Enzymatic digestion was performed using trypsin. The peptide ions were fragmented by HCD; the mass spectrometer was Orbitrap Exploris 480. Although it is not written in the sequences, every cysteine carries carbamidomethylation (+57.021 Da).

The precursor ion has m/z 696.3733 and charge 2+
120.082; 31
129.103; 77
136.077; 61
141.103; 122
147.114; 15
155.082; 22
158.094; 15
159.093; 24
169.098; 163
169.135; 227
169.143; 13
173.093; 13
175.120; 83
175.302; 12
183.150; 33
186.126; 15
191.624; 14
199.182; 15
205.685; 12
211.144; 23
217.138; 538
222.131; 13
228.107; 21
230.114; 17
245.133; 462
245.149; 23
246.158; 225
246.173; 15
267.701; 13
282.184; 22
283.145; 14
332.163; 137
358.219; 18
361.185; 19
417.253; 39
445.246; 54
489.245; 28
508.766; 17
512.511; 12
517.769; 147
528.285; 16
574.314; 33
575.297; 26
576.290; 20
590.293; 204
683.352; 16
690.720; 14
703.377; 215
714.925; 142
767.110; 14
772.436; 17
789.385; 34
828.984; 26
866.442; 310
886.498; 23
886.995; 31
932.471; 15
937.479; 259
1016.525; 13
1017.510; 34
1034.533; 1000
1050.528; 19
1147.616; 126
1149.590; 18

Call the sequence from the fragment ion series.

Given a precursor m/z of 696.3733 and a charge of 2+, the neutral mass equals 1390.732 Da.

y series, reading in from the C-terminus, initial value water plus a proton (19.018):
y1 175.120: +156.102 = R
y2 246.158: +71.038 = A
y3 361.185: +115.027 = D
y4 489.245: +128.060 = Q
y5 590.293: +101.048 = T
y6 703.377: +113.084 = L/I
y7 866.442: +163.065 = Y
y8 937.479: +71.037 = A
y9 1034.533: +97.054 = P
y10 1147.616: +113.083 = L/I
From the final y ion to the whole peptide (MH+): 244.12 = a mass that would fit F + P, or L/I + M

b series, read from the N-terminus, starting from a proton (1.007):
b2 245.133: +244.126 = a mass that would fit F + P, or L/I + M
b3 358.219: +113.086 = L/I

Result: [244.126]LPAYLTQDAR, incomplete where a mass is shown. Leu and Ile weigh the same, so both are written L.

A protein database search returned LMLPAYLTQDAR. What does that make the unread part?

244.126 = LM (calculated 244.125)
The peptide's calculated mass is 1390.728 Da.

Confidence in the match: 99%
Annotation: Imm-Y = 136.077; int PA-CO = 141.103; y1-NH3 = 158.094; int PA = 169.098; y1 = 175.120; int LP-CO = 183.150; int LP = 211.144; a2 = 217.138; int TQ = 230.114; b2 = 245.133; y2 = 246.158; int LPA = 282.184; int PAY = 332.163; b3 = 358.219; y3 = 361.185; int LPAY = 445.246; y4 = 489.245; y9-H2O(2+) = 508.766; y9(2+) = 517.769; y10(2+) = 574.314; y5 = 590.293; y6 = 703.377; y7 = 866.442; y8 = 937.479; y9-H2O = 1016.525; y9-NH3 = 1017.510; y9 = 1034.533; y10 = 1147.616